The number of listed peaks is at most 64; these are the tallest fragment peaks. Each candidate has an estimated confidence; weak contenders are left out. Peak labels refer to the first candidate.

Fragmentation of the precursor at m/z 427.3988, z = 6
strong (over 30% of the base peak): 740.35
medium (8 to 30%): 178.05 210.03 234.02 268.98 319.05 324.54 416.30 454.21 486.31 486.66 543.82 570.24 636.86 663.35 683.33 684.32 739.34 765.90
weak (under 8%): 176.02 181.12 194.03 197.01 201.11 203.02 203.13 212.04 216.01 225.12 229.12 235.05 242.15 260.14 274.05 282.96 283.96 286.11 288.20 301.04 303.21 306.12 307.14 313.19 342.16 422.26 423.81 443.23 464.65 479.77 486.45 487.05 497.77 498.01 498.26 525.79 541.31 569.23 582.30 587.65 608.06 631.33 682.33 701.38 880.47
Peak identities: y2 at 303.21; y3 at 416.30; y8++ at 486.31; y8+++ at 324.54; y9++ at 543.82; y10++ at 636.86; y11++ at 701.38; y12++ at 765.90; y14++ at 880.47; y16+++ at 663.35; b2 at 242.15; b3 at 313.19; b2-NH3 at 225.12; int ARQS at 443.23
Sequences that fit:
* IQAMKPMTKEEWDARQSIIRK	0.99
Share of listed intensity explained: 23%
Backbone bonds with an ion: 11 of 20
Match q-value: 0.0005
Species: Homo sapiens

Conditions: The study's record names Homo sapiens and Mus musculus. Proteolysis was carried out with trypsin. The experiment used Q Exactive as its mass spectrometer.